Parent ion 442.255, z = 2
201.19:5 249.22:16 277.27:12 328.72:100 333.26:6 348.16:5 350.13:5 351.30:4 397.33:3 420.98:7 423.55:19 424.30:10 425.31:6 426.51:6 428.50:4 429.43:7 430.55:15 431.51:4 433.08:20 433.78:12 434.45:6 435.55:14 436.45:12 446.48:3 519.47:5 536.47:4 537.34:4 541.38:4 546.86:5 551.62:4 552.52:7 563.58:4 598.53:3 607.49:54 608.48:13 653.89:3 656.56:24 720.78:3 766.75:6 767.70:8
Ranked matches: {"YLATFLR": "95%"}
Modifications: none
Elemental formula: C43H66N10O10
Calculated mass: 882.4963 Da
Intensity explained: 27%
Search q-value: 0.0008
Neutral mass: 882.495 Da
Assigned peaks:
201.19 5 none
249.22 16 a2
277.27 12 b2
328.72 100 none
333.26 6 none
348.16 5 b3
350.13 5 none
351.30 4 none
397.33 3 none
420.98 7 none
423.55 19 none
424.30 10 none
425.31 6 none
426.51 6 none
428.50 4 none
429.43 7 none
430.55 15 none
431.51 4 none
433.08 20 none
433.78 12 none
434.45 6 none
435.55 14 y3
436.45 12 none
446.48 3 none
519.47 5 y4-NH3
536.47 4 y4
537.34 4 none
541.38 4 none
546.86 5 none
551.62 4 none
552.52 7 none
563.58 4 none
598.53 3 none
607.49 54 y5
608.48 13 y5 M+1
653.89 3 none
656.56 24 none
720.78 3 none
766.75 6 none
767.70 8 none

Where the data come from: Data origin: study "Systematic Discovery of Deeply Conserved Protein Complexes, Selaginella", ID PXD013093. Sample organism: Selaginella moellendorffii. Sample details: run type: fraction series; material: green tissue; extract: native protein extract, size exclusion chromatography; fraction: SEC fraction 06. Proteins were proteolysed with trypsin. Instrument used: Orbitrap Fusion Lumos. Expect fragment mass errors of up to 0.5 m/z.